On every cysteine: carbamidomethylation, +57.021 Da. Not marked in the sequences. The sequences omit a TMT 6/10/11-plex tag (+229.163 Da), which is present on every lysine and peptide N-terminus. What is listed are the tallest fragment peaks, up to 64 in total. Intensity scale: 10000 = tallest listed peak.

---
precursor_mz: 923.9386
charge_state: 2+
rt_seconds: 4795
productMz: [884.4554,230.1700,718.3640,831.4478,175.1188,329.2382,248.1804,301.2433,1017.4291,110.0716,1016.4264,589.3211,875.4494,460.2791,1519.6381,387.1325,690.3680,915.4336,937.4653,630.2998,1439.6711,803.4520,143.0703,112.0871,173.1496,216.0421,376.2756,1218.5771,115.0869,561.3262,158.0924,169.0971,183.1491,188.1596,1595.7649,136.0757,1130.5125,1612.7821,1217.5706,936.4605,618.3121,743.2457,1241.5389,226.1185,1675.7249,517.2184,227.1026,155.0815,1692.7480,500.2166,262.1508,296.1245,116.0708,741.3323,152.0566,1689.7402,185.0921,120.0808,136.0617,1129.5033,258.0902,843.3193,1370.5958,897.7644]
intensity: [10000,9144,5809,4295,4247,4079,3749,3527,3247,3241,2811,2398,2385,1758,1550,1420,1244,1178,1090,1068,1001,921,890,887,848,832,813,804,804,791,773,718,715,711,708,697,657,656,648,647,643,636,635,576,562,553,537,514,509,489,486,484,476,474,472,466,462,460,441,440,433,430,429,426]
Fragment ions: 112.0871 is Imm-R-17, 136.0757 is Imm-Y, 158.0924 is y1-17, 175.1188 is y1, 216.0421 is Imm-Y(ph), 230.1700 is tag ion, 301.2433 is a1, 329.2382 is b1, 387.1325 is int(PCE), 460.2791 is b2, 500.2166 is int(EIPC), 517.2184 is y3, 561.3262 is a3, 589.3211 is b3, 630.2998 is y4, 690.3680 is a4, 718.3640 is b4, 741.3323 is y5-18, 743.2457 is int(PCEIY(ph)), 803.4520 is a5, 831.4478 is b5, 1016.4264 is y7, 1017.4291 is y7 isotope, 1129.5033 is y8, 1217.5706 is b8, 1218.5771 is b8 isotope
Plausible peptides:
1. VMEEIPCEIY(ph)VR	99%
Theoretical neutral mass: 1845.8609 Da
Error: +0.9 ppm
Bond coverage: 8 of 11
Taxon: Homo sapiens
Order not shown by the fragments: P6-E8, Y10-V11

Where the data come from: The specimen is from Homo sapiens. Conditions of this sample: strain: patient-derived xenograft line GBM84; material: glioblastoma xenograft tumour tissue; health: glioblastoma; method: TMT10plex labelling. Protease for the digest: trypsin. The fragmentation method was HCD.